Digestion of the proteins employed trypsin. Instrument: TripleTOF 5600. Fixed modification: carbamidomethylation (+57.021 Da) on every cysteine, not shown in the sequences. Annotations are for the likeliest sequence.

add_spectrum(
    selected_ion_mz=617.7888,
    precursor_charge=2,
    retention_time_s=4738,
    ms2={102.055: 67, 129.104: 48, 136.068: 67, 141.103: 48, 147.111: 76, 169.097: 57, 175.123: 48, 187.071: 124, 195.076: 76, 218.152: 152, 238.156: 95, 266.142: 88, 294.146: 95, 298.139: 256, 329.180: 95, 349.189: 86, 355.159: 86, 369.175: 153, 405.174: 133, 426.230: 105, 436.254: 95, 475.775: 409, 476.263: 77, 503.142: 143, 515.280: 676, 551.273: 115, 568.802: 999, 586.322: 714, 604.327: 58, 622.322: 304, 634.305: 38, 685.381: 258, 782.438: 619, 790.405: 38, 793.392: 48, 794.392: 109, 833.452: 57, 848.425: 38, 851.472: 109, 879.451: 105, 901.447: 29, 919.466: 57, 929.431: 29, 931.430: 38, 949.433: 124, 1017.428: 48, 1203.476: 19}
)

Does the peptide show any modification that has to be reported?
Yep: phosphorylation on S4.

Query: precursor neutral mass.
1233.563 Da, where the mass equals 2 times (m/z − 1.00728).

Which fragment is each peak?
568.802 [p-H3PO4²⁺], 586.322 [y6], 515.280 [y5], 782.438 [y8], 475.775 [y10-H3PO4²⁺], 622.322 [b7-H3PO4], 685.381 [y7], 298.139 [int. PAE], 369.175 [int. APAE], 218.152 [y2], 187.071 [b2], 949.433 [y9], 551.273 [b6-H3PO4], 851.472 [y9-H3PO4], 426.230 [y9-H3PO4²⁺], 329.180 [y3-H2O], 436.254 [int. PVAPA], 355.159 [b4-H3PO4], 147.111 [y1], 102.055 [imm. E], 169.097 [int. AP], 919.466 [b10-H3PO4], 1017.428 [b10], 141.103 [int. AP-CO], 790.405 [b9-H3PO4], 931.430 [y9-H2O]

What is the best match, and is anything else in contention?
GEVS(+79.97)PVAPAEAK [almost certain]

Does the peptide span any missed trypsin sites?
Missed cleavages: none.

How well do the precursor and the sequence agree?
The theoretical value, m/z 617.7894, yields a relative error of -1.0 ppm.

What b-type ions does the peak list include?
b2 and b10.

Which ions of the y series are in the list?
y1, y2, y5, y6, y7, y8 and y9.